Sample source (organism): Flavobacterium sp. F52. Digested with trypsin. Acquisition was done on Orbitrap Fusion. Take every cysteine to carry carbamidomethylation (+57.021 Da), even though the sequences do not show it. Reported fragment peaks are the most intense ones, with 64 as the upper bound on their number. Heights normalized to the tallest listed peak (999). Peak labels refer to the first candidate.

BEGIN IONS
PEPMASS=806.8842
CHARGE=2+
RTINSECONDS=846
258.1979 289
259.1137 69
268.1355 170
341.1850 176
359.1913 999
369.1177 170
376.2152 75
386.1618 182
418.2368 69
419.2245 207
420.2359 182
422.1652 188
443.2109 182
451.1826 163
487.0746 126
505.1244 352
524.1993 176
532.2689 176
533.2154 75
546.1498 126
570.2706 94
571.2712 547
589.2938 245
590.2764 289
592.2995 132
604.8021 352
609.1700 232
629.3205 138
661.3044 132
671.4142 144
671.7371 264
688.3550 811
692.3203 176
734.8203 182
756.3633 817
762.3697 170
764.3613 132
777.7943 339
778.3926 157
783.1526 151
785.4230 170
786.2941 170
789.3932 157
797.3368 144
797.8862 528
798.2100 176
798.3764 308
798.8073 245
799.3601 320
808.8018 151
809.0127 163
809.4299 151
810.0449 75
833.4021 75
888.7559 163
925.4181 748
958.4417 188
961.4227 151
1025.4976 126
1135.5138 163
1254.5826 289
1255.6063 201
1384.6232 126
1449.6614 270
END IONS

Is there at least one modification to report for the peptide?
No modification to report.

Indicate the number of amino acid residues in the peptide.
14 residues.

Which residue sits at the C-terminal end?
Lysine, i.e. K.

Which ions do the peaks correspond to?
b3 at 359.19; y13^2 at 756.36; b6 at 688.36; y8 at 925.42; b5-H2O at 571.27; precursor-H2O^2 at 797.89; precursor-NH3^2 at 798.38; y11 at 1254.58; b13-NH3 at 1449.66; b5 at 589.29; b4-NH3 at 443.21; b3-H2O at 341.19; y5 at 532.27; y12^2 at 692.32; y7 at 762.37; y10-H2O at 1135.51; y6 at 661.30; b7-H2O at 833.40; y4 at 418.24

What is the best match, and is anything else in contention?
TKETEVYTENGVDK, 0.99

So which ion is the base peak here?
Ion: b3. m/z: 359.1913. Corresponds to the first 3 residues (TKE), charge 1+.

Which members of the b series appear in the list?
b3, b5 and b6.

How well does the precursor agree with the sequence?
The calculated m/z comes out at 806.8887, for an error of -5.5 ppm.

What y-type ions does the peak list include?
y4, y5, y6, y7, y8, y11, y12 and y13.